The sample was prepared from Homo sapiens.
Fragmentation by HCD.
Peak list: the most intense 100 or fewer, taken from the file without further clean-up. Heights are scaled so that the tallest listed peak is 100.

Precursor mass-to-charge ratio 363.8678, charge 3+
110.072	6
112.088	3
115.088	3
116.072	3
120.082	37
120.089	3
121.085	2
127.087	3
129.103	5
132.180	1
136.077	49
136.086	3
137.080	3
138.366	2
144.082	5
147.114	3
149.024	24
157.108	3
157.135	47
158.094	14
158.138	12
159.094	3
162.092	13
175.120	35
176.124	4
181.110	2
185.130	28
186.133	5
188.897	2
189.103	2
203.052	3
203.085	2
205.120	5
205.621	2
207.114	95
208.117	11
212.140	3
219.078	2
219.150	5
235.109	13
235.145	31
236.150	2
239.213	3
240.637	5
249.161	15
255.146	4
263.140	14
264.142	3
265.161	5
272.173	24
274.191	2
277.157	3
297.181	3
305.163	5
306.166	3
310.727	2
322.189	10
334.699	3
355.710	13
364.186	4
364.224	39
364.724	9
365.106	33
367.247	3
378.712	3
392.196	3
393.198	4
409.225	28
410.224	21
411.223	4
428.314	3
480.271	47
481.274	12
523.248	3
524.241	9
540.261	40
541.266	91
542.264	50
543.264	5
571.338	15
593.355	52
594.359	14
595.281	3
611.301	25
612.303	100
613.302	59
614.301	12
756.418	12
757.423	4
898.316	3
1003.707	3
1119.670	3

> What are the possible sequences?
SFVYLAHPR (0.99)

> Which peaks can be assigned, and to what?
207.114 is a2, 593.355 is y5, 136.077 is imm Y, 157.135 is internal LA-28, 480.271 is y4, 120.082 is imm F, 175.120 is y1, 235.145 is internal VY-28, 185.130 is internal LA, 272.173 is y2, 249.161 is internal YL-28, 158.094 is y1-17, 594.359 is y5 isotope, 263.140 is internal VY, 235.109 is b2, 756.418 is y6, 158.138 is internal LA-28 isotope, 481.274 is y4 isotope, 208.117 is a2 isotope, 322.189 is internal LAH, 110.072 is imm H, 186.133 is internal LA isotope, 205.120 is y3(2+), 240.637 is y4(2+), 255.146 is y2-17, 757.423 is y6 isotope, 176.124 is y1 isotope, 297.181 is y5(2+), 378.712 is y6(2+), 264.142 is internal VY isotope, 157.108 is y1-18, 137.080 is imm Y isotope, 277.157 is internal YL, 112.088 is imm R-17, 205.621 is y3(2+) isotope, 236.150 is internal VY-28 isotope, 121.085 is imm F isotope

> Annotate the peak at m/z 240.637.
Ion: y4(2+). m/z: 240.637. Corresponds to the last 4 residues (AHPR), charge 2+.

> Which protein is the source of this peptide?
DmX-like protein 1 (DMXL1, Q9Y485), residues 224 to 232 (shared; other genes: 1).

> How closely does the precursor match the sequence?
Theoretical m/z = 363.8662, thus error = +4.4 ppm.

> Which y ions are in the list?
y1, y2, y3, y4, y5 and y6.